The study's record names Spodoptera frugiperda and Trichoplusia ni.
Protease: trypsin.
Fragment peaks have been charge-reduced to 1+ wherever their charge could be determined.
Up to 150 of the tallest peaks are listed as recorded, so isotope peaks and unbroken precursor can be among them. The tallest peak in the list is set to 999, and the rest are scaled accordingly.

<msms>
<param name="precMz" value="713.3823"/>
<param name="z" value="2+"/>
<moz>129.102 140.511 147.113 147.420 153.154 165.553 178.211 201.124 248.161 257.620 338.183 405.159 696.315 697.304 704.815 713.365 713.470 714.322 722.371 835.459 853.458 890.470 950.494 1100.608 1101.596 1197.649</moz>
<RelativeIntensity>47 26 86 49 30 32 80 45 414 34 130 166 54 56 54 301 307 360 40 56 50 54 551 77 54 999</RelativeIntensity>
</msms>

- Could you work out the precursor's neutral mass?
  1424.750 Da, obtained as 2 × (m/z − 1.00728).

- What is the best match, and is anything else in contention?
  LDPPLTQGQLN(+0.98)TK (probable)

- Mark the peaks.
  y1-H2O = 129.102; y1 = 147.113; a2 = 201.124; y2 = 248.161; y8 = 890.470; b9 = 950.494; y10 = 1100.608; y11 = 1197.649

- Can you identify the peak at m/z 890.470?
  It is y8 at m/z 890.470: the last 8 residues (TQGQLNTK), charge 1+.